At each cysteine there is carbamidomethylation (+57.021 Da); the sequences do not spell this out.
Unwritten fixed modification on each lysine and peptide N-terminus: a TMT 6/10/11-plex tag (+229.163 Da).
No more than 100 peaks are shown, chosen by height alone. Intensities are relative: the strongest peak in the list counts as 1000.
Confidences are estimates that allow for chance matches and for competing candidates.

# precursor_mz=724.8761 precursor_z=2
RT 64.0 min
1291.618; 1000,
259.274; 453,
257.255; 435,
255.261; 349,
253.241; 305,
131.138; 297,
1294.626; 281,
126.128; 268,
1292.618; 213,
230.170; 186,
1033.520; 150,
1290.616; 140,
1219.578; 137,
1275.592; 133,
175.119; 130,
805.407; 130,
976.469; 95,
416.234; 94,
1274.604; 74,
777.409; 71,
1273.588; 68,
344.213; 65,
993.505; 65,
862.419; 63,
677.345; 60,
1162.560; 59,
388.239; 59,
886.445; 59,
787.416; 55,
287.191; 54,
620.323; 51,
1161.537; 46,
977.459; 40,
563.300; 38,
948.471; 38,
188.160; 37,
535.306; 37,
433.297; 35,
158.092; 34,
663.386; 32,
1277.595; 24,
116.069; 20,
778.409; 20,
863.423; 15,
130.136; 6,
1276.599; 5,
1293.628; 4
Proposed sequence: GEFGGQGNQGIR [0.99]
Formula: C58[13C]4H98N19[15N]O20 | Precursor mass error: +0.4 ppm | Explained intensity: 34% | Cleavages seen: 10 of 11 | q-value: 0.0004 | Taxon: Mytilus galloprovincialis | Precursor neutral mass: 1447.738 Da
Interpreted peaks: reporter = 126.128, reporter = 130.136, reporter = 131.138, y1-NH3 = 158.092, y1 = 175.119, whole tag = 230.170, b1 = 287.191, a2 = 388.239, b2 = 416.234, a3 = 535.306, b3 = 563.300, b4 = 620.323, b5 = 677.345, a6 = 777.409, a6 M+1 = 778.409, b6 = 805.407, b7 = 862.419, b7 M+1 = 863.423, y9 = 886.445, a8 = 948.471, b8 = 976.469, y10 = 1033.520, b10 = 1161.537, y11 = 1162.560

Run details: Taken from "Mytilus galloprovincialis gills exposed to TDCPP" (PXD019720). Taxon: Mytilus galloprovincialis. Conditions of this sample: run type: fraction series; material: gills; mixed conditions: control, solvent control (acetone) and TDCPP 10 µg/L at 7 and 28 days; extract: high pH reversed-phase peptide fraction; fraction: fraction 3. Enzyme used for proteolysis: trypsin. The instrument was LTQ Orbitrap Elite.